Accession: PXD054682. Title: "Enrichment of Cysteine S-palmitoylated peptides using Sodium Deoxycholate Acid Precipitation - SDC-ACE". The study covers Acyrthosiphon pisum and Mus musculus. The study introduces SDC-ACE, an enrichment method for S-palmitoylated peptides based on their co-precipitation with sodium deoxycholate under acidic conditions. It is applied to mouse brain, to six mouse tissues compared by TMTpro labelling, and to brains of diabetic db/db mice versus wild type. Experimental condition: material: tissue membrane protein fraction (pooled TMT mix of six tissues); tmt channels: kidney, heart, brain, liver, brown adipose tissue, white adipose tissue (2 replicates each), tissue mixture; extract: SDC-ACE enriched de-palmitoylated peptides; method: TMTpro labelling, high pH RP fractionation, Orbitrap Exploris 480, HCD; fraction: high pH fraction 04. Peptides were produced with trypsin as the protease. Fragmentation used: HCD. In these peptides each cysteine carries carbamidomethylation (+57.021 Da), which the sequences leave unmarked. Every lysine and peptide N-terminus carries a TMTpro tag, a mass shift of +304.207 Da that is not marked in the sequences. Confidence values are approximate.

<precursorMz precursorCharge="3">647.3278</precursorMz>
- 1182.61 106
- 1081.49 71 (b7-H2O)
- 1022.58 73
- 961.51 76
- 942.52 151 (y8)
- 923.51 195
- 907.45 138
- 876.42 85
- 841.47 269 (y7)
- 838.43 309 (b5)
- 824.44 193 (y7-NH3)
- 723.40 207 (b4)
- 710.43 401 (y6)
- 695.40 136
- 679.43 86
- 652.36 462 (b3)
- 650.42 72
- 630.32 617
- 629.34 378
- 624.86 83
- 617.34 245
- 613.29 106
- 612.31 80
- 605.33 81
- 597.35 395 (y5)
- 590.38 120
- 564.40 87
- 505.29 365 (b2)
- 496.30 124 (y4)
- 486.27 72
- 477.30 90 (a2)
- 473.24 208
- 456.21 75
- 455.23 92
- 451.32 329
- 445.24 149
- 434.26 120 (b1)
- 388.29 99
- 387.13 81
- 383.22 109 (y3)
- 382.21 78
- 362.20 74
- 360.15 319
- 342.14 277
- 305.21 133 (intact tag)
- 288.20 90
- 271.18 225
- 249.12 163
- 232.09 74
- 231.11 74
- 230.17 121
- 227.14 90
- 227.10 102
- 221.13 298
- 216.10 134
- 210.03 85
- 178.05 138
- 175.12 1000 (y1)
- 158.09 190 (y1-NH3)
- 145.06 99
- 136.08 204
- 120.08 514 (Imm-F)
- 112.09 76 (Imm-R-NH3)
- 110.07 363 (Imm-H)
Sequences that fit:
- EAFADCTMLTIAHR (99%)
Modifications: only the fixed ones
Chemical formula: C77[13C]7H135N21[15N]2O25S2
Calculated mass: 1938.9616 Da
Bonds covered: 12 of 13
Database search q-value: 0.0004
Source protein: ATP-binding cassette sub-family C member 5 (Abcc5, Q9R1X5)
Location: 1373-1386
Precursor neutral mass: 1938.962 Da